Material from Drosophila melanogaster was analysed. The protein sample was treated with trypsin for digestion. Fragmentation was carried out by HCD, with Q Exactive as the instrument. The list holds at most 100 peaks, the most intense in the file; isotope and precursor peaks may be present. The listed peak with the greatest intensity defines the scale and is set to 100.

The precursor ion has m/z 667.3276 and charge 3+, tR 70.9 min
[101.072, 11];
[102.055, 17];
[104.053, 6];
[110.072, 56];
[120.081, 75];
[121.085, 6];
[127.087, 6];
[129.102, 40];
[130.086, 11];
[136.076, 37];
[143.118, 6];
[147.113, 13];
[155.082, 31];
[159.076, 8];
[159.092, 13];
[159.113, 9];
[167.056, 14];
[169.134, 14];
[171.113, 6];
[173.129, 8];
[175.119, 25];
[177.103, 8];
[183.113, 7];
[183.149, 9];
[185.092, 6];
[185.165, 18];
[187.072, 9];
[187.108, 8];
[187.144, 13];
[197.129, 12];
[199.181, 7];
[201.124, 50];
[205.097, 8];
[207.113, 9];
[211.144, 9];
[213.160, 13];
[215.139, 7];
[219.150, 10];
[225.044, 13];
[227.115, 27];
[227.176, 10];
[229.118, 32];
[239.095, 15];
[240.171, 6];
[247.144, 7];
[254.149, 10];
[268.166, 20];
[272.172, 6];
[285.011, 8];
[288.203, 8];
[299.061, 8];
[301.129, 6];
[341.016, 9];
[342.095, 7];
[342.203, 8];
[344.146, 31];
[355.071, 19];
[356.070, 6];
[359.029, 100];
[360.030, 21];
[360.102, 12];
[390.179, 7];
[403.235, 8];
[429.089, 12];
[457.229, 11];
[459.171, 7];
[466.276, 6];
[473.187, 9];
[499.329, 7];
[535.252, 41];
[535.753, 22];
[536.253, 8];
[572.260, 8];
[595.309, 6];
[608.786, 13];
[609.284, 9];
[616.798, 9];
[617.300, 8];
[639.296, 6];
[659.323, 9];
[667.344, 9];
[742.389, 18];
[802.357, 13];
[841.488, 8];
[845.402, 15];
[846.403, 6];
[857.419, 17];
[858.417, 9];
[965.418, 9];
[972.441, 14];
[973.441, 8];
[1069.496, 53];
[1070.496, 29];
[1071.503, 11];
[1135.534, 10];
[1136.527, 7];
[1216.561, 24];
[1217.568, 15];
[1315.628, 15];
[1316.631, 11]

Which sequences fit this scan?
VEDDLIVFPDDFEYKR, probability 99%

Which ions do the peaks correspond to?
imm. F 120.081
y8 1069.496
a2 201.124
y8 2+ 535.252
imm. Y 136.076
b2 229.118
b3 344.146
y8 iso1 1070.496
y1 175.119
y9 1216.561
y8 2+ iso1 535.753
y5 742.389
imm. E 102.055
y6 857.419
y9 iso1 1217.568
y10 1315.628
y7 972.441
y9 2+ 608.786
EDD internal 360.102
DDLI internal 457.229
y10 iso1 1316.631
y8 iso2 1071.503
EDDL internal 473.187
y6 iso1 858.417
y9 2+ iso1 609.284
y8 2+ iso2 536.253
y7 iso1 973.441
DLI internal 342.203
b5 572.260
b4 459.171
EDD-H2O internal 342.095
imm. F iso1 121.085
y3 466.276

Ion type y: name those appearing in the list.
y1, y3, y5, y6, y7, y8, y9 and y10.